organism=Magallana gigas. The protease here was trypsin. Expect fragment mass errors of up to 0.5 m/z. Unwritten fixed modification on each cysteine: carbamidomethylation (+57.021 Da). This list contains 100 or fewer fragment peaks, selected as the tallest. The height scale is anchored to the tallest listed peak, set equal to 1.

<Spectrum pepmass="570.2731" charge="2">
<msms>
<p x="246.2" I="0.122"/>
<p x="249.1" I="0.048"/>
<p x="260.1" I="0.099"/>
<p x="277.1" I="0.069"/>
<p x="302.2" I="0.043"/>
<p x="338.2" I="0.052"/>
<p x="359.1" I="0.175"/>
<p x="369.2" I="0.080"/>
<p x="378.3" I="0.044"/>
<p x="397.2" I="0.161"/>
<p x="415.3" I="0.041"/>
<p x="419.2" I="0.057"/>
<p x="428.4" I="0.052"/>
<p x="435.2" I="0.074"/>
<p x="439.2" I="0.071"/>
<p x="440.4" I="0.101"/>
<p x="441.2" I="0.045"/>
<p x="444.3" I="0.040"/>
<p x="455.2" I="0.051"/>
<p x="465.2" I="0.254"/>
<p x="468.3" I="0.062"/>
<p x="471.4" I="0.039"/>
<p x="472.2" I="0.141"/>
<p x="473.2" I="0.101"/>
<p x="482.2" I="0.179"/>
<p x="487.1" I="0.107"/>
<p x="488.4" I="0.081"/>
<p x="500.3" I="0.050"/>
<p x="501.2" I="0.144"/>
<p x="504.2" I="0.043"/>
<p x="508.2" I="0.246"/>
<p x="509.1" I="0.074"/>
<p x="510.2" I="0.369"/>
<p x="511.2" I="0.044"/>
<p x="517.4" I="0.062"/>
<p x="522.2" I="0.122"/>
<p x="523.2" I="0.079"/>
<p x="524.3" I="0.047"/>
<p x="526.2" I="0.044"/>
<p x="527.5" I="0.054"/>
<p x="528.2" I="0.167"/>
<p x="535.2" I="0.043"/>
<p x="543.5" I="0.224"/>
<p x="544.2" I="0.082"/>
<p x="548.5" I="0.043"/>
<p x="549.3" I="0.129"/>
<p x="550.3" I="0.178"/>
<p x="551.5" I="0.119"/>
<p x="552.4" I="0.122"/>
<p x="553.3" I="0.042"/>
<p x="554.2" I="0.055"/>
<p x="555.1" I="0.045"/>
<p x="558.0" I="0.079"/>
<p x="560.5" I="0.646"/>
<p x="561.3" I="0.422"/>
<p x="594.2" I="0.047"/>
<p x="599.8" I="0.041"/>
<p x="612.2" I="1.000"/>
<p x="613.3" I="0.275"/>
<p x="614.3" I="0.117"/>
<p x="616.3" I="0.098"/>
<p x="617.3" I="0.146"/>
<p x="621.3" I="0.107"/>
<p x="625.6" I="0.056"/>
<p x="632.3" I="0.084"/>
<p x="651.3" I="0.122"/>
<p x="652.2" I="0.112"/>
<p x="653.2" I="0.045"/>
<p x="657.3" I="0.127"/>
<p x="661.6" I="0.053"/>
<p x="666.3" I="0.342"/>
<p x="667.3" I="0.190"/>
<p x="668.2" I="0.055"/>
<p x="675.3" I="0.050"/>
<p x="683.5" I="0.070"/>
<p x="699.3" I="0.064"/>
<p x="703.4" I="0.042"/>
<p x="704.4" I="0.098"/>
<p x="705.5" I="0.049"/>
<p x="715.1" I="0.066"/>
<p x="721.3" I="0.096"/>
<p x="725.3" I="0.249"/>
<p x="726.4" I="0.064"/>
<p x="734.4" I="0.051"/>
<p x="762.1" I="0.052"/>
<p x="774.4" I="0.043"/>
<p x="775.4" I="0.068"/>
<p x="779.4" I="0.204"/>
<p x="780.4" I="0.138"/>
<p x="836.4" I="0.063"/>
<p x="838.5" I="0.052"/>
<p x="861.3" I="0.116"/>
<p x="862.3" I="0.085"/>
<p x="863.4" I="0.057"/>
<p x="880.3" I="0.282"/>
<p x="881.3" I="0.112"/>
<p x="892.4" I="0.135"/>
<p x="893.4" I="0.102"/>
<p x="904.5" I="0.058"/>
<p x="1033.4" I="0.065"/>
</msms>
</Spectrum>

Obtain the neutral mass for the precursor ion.
Using (m/z − 1.00728) × 2, the mass is 1138.532 Da.

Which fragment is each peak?
y3 378.3 | b4-H2O 397.2 | b4 415.3 | y4 465.2 | b5-H2O 510.2 | b5-H2O iso1 511.2 | b5 528.2 | y5-H2O 594.2 | y5 612.2 | y5 iso1 613.3 | b6-H2O 657.3 | b6 675.3 | y6 725.3 | y6 iso1 726.4 | y7 838.5 | b8-H2O 904.5

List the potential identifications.
EGDLIFSCAK (very strong, 99%)

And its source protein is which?
Serine-threonine kinase receptor-associated protein (CGI_10025943, K1QY58), residues 21 to 30; it is shared, with other genes numbering 1.

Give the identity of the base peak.
m/z 612.2, ion y5, the last 5 residues (FSCAK), charge 1+.